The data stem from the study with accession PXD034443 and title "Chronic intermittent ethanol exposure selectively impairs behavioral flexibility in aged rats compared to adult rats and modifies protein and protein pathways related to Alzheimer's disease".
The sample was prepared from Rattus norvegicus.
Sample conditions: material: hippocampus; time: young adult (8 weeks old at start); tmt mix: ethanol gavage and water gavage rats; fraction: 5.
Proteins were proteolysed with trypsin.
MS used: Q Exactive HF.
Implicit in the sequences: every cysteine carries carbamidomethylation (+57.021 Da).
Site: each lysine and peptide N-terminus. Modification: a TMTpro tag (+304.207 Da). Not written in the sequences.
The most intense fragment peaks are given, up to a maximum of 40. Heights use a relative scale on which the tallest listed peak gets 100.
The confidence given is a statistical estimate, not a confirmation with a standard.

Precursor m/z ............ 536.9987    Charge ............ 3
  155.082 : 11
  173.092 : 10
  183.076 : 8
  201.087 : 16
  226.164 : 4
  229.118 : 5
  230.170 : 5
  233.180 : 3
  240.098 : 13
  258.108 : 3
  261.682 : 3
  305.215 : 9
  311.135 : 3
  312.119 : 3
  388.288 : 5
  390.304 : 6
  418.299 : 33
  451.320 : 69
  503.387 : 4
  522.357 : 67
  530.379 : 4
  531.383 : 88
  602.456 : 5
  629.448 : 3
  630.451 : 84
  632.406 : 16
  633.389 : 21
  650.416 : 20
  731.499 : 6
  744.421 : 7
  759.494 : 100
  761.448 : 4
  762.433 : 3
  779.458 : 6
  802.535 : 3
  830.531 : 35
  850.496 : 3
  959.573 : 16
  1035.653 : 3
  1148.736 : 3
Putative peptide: LLVEAEQAK
Reliability: 99%
Other candidates: nothing close
Elemental formula: C60[13C]14H127N13[15N]4O21
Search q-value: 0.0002
Source protein: Hyaluronan and proteoglycan link protein 1 (Hapln1, P03994)
Precursor neutral mass: 1607.974 Da
Order taken from the database: none
Annotated peaks:
ion	m/z
internal EA-CO	173.092
internal EA-H2O	183.076
internal EA	201.087
y1++	226.164
internal VE	229.118
internal EQ-H2O	240.098
internal EQ	258.108
y2++	261.682
intact tag	305.215
a1+	390.304
b1+	418.299
y1+	451.320
a2+	503.387
y2+	522.357
b2+	531.383
a3+	602.456
b3+	630.451
y3-H2O+	632.406
y3-NH3+	633.389
y3+	650.416
a4+	731.499
b4+	759.494
y4-H2O+	761.448
y4-NH3+	762.433
y4+	779.458
a5+	802.535
b5+	830.531
y5+	850.496
b6+	959.573